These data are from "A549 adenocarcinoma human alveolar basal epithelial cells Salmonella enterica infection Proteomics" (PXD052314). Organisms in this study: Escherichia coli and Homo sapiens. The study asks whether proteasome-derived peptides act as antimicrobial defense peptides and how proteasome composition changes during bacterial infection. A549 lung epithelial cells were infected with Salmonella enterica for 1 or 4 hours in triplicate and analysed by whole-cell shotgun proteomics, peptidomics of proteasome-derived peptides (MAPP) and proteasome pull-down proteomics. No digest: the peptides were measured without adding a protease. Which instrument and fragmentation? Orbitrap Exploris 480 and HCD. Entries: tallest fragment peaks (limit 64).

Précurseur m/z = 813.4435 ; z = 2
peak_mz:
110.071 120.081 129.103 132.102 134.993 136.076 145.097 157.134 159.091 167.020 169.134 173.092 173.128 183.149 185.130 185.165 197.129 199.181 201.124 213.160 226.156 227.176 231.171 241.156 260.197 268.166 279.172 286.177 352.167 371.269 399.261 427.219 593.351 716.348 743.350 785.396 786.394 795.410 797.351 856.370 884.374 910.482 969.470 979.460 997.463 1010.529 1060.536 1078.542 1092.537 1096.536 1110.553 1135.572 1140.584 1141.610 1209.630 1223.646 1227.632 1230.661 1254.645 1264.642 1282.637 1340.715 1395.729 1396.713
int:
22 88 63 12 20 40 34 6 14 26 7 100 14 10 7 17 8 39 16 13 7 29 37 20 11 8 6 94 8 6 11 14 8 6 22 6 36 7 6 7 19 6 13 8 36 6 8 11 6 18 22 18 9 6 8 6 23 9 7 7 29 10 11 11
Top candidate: TALLSDDSKFGFIVI
Confidence in the match: confident, 99%
Also possible: none found
Elemental formula: C76H120N16O23; Precursor error: +0.8 ppm; Taxon: Homo sapiens
Assignments:
m/z 120.081: Imm-F
m/z 132.102: y1
m/z 145.097: a2
m/z 157.134: int(AL-CO)
m/z 173.092: b2
m/z 173.128: int(LS-CO)
m/z 185.130: int(AL)
m/z 199.181: int(LL-CO)
m/z 201.124: int(LS)
m/z 213.160: y2-H2O
m/z 227.176: int(LL)
m/z 231.171: y2
m/z 268.166: b3-H2O
m/z 286.177: b3
m/z 352.167: int(FGF)
m/z 371.269: a4
m/z 399.261: b4
m/z 716.348: b7
m/z 1060.536: b10-H2O
m/z 1078.542: b10
m/z 1135.572: b11
m/z 1227.632: y11
m/z 1254.645: a12
m/z 1282.637: b12
m/z 1340.715: y12
m/z 1395.729: b13